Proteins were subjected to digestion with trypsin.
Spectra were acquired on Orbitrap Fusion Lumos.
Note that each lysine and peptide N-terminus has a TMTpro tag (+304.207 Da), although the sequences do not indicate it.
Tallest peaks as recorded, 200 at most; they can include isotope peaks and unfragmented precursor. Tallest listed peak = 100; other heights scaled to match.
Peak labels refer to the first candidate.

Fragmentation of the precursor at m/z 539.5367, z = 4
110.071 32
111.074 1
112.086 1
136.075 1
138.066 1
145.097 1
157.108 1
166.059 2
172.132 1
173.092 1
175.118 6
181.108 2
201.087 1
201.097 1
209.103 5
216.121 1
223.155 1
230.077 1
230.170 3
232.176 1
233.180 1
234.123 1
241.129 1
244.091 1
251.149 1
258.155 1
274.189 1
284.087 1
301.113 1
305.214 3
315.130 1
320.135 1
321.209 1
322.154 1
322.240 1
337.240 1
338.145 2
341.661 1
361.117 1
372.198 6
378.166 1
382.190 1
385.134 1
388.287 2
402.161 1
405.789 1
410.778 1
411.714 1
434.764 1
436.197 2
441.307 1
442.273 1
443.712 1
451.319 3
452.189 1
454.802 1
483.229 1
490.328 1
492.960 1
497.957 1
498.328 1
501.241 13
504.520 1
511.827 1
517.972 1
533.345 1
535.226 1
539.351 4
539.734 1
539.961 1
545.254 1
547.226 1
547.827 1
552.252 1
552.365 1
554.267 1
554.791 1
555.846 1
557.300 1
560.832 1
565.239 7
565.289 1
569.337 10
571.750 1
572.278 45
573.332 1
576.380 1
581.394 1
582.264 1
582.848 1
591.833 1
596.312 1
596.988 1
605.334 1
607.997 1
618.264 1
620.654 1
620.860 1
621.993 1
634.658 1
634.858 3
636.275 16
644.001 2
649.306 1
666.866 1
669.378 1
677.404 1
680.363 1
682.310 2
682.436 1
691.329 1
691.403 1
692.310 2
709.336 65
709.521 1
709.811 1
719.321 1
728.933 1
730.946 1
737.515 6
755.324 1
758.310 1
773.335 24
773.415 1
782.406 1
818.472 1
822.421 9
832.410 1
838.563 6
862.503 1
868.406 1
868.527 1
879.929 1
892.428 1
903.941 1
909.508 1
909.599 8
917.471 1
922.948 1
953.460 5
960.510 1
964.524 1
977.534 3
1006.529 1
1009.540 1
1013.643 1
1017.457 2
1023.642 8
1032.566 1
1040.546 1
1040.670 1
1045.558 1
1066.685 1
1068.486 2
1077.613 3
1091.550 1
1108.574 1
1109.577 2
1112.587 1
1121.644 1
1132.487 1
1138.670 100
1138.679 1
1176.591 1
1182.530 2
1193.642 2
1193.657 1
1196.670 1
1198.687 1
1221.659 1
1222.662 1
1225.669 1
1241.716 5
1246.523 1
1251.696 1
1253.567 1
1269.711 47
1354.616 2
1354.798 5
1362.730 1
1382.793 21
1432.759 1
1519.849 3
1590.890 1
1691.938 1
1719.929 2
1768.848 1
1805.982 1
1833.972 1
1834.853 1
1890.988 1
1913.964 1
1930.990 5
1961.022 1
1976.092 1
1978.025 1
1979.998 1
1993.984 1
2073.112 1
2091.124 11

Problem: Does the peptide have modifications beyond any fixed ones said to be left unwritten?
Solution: Yes, it is modified: oxidation on M12.

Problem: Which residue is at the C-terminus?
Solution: Arginine (R)

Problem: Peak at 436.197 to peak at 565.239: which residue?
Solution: With a residue mass of 129.043, glutamate (E) matches the gap of 129.042.

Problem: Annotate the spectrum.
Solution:
b5: 1138.670
y6-CH4SO: 709.336
b6: 1269.711
y5-CH4SO: 572.278
immonium H: 110.071
y6: 773.335
b7: 1382.793
y5: 636.275
y4-CH4SO: 501.241
y7-CH4SO: 822.421
b4: 1023.642
b3: 909.599
y4: 565.239
b1: 737.515
b2: 838.563
y1: 175.118
y3-CH4SO: 372.198
a6: 1241.716
HA internal: 209.103
a7: 1354.798
y8-CH4SO: 953.460
b8: 1519.849
intact tag: 305.214
y10-CH4SO: 1182.530
y9-CH4SO: 1068.486
b10: 1719.929
y12-CH4SO: 1354.616
y3: 436.197
HA-CO internal: 181.108
y8: 1017.457
HAE internal: 338.145
TAND internal: 402.161
b9: 1590.890
a11: 1805.982
y2-CH4SO: 258.155
IH internal: 251.149
y11-CH4SO: 1253.567
ND internal: 230.077
y7-CH4SO++: 411.714
immonium H isotope: 111.074
y7++: 443.712
b5-NH3: 1121.644
AND internal: 301.113
immonium R-NH3: 112.086
b2-H2O++: 410.778
a1: 709.521
y9+++: 378.166
MIH internal: 382.190
TA internal: 173.092
HAEN internal: 452.189
HAE-H2O internal: 320.135
y5-H2O: 618.264
IH-CO internal: 223.155
y1-H2O: 157.108
y6-H2O: 755.324
AE internal: 201.087
y12++: 709.811
y10: 1246.523
AEN internal: 315.130
b5-H2O++: 560.832
y4-H2O: 547.226
b11: 1833.972
TA-CO internal: 145.097
y2: 322.154
y9: 1132.487
y7-H2O: 868.406
EN internal: 244.091
a10: 1691.938
NDM internal: 361.117
b6-H2O: 1251.696

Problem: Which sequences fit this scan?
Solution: KTANDMIHAENM(ox)R
Probability: 99%
Next best: none found

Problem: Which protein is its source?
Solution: Moesin (Msn, P26041), residues 538 to 550.